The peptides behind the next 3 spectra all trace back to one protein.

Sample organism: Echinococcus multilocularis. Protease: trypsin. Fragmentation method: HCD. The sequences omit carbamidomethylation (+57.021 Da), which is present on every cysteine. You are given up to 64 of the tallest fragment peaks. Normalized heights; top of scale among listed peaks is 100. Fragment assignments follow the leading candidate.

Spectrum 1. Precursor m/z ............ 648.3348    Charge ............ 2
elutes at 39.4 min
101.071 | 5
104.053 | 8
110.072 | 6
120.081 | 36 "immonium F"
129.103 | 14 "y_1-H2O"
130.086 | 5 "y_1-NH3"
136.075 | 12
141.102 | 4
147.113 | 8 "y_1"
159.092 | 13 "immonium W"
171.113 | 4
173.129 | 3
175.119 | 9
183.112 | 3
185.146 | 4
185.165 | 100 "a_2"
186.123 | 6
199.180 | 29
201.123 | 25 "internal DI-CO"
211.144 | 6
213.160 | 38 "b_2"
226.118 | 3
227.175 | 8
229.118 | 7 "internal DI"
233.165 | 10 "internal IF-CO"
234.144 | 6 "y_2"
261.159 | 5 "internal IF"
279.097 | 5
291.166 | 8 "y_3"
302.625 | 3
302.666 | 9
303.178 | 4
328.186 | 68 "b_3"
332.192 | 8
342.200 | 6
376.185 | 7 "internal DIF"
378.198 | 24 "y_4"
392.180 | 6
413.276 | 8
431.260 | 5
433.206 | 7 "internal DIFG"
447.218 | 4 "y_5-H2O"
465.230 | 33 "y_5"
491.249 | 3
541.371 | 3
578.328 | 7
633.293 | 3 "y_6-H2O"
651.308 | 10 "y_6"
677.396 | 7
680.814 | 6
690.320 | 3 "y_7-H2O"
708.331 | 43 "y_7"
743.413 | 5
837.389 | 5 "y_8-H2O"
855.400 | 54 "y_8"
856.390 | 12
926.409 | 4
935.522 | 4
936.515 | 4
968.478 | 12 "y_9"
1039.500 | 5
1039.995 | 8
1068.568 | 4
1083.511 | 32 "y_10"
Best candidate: LVDIFGWSSGSK
Chance of being right: 99%
Next best: n/a

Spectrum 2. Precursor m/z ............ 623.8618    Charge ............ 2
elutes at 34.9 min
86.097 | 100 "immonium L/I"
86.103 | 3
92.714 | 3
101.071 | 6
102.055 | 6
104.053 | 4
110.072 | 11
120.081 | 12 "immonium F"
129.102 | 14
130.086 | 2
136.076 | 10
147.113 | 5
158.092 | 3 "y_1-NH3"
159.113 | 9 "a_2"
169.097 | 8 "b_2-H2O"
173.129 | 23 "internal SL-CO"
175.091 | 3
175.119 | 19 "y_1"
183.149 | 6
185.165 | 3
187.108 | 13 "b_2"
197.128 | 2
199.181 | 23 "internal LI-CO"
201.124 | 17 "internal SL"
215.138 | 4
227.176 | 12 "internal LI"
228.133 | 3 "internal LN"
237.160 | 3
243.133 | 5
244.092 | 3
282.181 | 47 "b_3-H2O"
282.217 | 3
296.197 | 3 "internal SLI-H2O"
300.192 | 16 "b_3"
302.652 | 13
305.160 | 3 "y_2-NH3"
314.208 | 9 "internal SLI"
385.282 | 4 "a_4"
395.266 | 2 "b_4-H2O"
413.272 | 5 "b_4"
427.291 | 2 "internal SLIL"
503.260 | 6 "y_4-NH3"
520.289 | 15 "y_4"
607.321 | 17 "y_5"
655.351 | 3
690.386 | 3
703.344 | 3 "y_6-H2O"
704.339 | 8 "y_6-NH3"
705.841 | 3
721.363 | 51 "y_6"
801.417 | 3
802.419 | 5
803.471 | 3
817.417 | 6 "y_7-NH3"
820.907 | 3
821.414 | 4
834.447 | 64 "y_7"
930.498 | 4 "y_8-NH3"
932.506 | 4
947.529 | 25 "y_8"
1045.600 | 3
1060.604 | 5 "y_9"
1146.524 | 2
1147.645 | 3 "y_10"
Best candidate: VSLILNSPTFR
Chance of being right: 99%
Next best: n/a

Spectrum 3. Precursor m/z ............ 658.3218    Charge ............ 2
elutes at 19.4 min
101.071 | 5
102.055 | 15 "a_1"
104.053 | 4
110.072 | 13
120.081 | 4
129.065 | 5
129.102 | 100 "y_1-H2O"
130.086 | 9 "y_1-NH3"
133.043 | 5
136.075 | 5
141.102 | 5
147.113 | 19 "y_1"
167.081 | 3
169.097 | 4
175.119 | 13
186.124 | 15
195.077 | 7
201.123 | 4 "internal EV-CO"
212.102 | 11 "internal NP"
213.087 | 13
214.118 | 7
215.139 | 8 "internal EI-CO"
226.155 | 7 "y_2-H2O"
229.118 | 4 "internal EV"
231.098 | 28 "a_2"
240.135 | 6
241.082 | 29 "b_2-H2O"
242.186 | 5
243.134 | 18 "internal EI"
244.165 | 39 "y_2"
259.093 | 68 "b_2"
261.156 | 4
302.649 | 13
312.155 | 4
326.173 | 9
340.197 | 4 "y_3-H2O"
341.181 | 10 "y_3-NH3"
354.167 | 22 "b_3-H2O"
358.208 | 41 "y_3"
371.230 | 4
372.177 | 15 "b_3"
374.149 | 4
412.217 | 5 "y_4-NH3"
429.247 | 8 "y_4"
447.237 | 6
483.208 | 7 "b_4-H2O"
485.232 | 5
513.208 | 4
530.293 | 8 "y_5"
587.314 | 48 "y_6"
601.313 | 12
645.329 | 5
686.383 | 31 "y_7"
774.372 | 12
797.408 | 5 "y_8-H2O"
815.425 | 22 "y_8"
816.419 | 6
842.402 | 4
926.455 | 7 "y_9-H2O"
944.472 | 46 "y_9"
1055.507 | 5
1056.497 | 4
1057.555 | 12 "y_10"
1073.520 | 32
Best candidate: EEIEEVGTANPK
Chance of being right: 99%
Next best: n/a

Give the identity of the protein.
Nervous system adducin (EmuJ_000240700, A0A087W1R4).

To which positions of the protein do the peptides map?
VSLILNSPTFR (46-56), LVDIFGWSSGSK (135-146), EEIEEVGTANPK (484-495).

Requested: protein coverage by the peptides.
In residues: 35 of 784, or 4%.